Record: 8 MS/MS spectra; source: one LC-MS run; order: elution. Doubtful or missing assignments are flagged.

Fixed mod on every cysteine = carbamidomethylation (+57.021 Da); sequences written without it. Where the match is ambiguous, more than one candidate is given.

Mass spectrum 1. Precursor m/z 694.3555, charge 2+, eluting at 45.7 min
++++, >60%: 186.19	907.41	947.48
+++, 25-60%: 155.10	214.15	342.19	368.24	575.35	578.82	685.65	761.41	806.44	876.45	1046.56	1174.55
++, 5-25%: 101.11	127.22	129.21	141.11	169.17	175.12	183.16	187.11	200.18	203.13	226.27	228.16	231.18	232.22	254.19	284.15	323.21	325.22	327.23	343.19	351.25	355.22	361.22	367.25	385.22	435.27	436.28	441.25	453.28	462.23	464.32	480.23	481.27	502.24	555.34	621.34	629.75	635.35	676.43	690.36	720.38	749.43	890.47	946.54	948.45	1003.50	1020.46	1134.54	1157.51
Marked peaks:
175.12	y(1)
635.35	y(6)
749.43	y(7)
806.44	y(8)
907.41	y(9)
1020.46	y(10)
1134.54	y(11)
155.10	b(2)
254.19	b(3)
368.24	b(4)
481.27	b(5)
342.19	y(3)-H2O
1003.50	y(10)-NH3
351.25	b(4)-NH3
464.32	b(5)-NH3
621.34	b(7)-H2O
127.22	a(2)
226.27	a(3)
453.28	a(5)
685.65	p-H2O++
Candidate: PGVNLTGNSTSGQR (prob. 90%)

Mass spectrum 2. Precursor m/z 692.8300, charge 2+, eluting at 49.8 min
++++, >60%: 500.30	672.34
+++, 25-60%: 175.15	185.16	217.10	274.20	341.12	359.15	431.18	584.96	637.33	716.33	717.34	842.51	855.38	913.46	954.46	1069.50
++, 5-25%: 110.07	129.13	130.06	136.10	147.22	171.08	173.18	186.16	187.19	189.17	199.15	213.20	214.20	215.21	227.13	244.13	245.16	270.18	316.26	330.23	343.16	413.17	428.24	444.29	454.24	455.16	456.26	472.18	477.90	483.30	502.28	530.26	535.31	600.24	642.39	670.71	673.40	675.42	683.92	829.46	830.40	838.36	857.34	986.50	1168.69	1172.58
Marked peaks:
175.15	y(1)
274.20	y(2)
500.30	y(4)
637.33	y(5)
855.38	y(6)
428.24	y(6)++
954.46	y(7)
477.90	y(7)++
1069.50	y(8)
535.31	y(8)++
1168.69	y(9)
584.96	y(9)++
642.39	y(10)++
217.10	b(2)
316.26	b(3)
431.18	b(4)
530.26	b(5)
483.30	y(4)-NH3
838.36	y(6)-NH3
199.15	b(2)-H2O
413.17	b(4)-H2O
189.17	a(2)
502.28	a(5)
857.34	a(7)
683.92	p-H2O++
110.07	imm H
Candidate: TDVDVW(diox)HPEVR (prob. 90%)

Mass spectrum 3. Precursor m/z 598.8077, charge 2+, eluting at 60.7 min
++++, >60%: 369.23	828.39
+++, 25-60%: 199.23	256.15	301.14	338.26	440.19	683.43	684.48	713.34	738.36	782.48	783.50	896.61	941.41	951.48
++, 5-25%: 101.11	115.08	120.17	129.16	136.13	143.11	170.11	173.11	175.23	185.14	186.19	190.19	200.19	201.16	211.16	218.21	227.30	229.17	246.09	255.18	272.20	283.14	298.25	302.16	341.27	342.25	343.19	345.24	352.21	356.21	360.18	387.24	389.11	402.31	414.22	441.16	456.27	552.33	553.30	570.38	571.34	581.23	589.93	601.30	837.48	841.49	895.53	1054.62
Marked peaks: none made
Candidate: unknown

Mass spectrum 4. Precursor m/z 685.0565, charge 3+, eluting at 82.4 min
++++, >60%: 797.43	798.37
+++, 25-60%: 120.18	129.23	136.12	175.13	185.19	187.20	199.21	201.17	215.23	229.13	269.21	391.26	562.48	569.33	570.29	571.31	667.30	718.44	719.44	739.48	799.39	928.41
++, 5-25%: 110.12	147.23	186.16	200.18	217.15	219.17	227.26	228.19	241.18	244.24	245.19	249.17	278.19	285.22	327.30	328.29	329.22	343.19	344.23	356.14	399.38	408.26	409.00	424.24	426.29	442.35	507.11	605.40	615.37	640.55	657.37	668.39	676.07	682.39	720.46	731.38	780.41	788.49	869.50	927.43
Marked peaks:
175.13	y(1)
343.19	y(3)
569.33	y(5)
797.43	y(7)
667.30	y(12)++
605.40	b(5)
718.44	b(6)
408.26	b(7)++
682.39	y(6)-H2O
327.30	a(3)
399.38	y(7)++ or b(7)-H2O++
780.41	y(14)++ or y(7)-NH3
110.12	imm H
Candidate: IQLHILPPTQIPMPEAPR at M+2 (prob. 98%)

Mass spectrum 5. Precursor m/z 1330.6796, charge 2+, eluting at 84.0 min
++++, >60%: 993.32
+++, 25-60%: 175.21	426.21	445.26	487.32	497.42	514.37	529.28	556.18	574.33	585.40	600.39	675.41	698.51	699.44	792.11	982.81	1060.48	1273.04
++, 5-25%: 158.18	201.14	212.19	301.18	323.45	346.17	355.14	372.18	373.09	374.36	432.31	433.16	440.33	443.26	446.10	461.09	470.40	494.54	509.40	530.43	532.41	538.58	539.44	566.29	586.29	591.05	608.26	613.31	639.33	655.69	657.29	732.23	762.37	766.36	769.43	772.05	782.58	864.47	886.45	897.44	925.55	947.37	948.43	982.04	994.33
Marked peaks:
374.36	y(3)
445.26	y(4)
574.33	y(5)
732.23	y(7)
947.37	y(10)
1060.48	y(11)
993.32	y(19)++
675.41	b(7)
355.14	b(4)-H2O
426.21	b(5)-H2O
497.42	b(6)-H2O
657.29	b(7)-H2O
487.32	a(6)
446.10	y(4) M+1
Candidate: TLGTAACPPYHIAFVIGGTSAEANLK at M+1 (prob. 75%); or something unlisted (prob. 25%)

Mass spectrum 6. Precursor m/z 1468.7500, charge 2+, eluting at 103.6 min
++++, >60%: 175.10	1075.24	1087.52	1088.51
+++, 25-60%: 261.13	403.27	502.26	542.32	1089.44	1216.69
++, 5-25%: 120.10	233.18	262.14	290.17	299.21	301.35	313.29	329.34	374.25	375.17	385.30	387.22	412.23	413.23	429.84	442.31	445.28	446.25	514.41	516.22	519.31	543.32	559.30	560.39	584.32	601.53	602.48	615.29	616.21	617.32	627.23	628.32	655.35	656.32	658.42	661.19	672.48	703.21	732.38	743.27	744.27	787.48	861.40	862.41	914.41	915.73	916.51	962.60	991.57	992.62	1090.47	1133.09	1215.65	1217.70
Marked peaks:
175.10	y(1)
290.17	y(2)
403.27	y(3)
502.26	y(4)
732.38	y(6)
861.40	y(7)
1087.52	y(9)
1215.65	y(10)
261.13	b(2)
374.25	b(3)
445.28	b(4)
559.30	b(5)
672.48	b(6)
787.48	b(7)
991.57	b(9)
584.32	y(5)-NH3
542.32	b(5)-NH3
655.35	b(6)-NH3
1088.51	b(10)-NH3
233.18	a(2)
543.32	b(5)-NH3 M+1
862.41	y(7) M+1
1089.44	b(10)-NH3 M+1
Candidate: FLLANLN(deam)GFNPATDMVKPEEMVVLDR at M+2 (prob. 60%); or FLLANLNGFNPATDMVKPEEMVVLDR at M+3 (prob. 15%); or FLLAN(deam)LNGFNPATDMVKPEEMVVLDR at M+2 (prob. 15%)
The extra dalton could be deamidation or an isotope peak.

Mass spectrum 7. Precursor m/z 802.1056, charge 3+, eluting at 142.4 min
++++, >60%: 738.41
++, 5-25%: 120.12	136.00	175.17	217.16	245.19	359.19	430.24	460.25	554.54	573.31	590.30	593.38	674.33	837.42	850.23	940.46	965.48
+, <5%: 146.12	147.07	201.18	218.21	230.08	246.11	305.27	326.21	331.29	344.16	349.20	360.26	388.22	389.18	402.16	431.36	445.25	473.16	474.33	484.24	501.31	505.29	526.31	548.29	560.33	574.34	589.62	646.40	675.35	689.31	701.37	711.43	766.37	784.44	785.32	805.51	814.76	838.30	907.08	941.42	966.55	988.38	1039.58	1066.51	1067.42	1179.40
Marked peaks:
305.27	y(3)
505.29	y(5)
940.46	y(9)
1039.58	y(10)
245.19	b(2)
359.19	b(3)
430.24	b(4)
593.38	b(5)
738.41	y(21)-H2O+++
674.33	b(12)-H2O++
146.12	a(1)
217.16	a(2)
331.29	a(3)
120.12	imm F
360.26	b(3) M+1
941.42	y(9) M+1
Candidate: (+26)-FANAYLANITFLVHNALSLGTK (prob. 90%)

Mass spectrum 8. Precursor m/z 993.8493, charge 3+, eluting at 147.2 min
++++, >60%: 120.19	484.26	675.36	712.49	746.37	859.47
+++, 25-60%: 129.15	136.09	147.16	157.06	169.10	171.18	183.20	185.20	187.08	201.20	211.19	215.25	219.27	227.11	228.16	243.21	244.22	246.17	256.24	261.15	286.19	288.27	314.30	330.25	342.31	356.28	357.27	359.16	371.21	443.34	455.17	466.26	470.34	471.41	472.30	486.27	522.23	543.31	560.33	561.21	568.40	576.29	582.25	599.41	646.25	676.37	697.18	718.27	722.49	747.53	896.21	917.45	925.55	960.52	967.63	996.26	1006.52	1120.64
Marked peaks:
147.16	y(1)
246.17	y(2)
561.21	y(5)
675.36	y(6)
746.37	y(7)
859.47	y(8)
1006.52	y(9)
243.21	b(2)
371.21	b(3)
484.26	b(4)
599.41	b(5)
712.49	b(6)
129.15	y(1)-H2O
215.25	a(2)
120.19	imm F
Candidate: LEKLDIATGETIEFAEVLM(ox)IANGEEVK at M+1 (prob. 99%)

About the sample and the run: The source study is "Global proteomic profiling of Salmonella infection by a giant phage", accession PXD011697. The biological material was derived from Salmonella phage SPN3US. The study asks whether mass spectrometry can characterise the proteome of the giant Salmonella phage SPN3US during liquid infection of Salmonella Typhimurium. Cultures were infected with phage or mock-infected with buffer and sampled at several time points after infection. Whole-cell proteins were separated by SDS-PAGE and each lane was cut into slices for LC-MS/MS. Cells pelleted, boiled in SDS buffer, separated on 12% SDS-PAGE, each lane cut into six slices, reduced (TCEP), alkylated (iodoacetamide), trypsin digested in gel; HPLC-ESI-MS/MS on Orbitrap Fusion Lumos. Sample details: material: cells; medium: M9CA medium with glucose. Protease for the digest: trypsin. MS/MS acquired on Orbitrap Fusion Lumos. The fragment scans are low resolution (about ±0.5 m/z).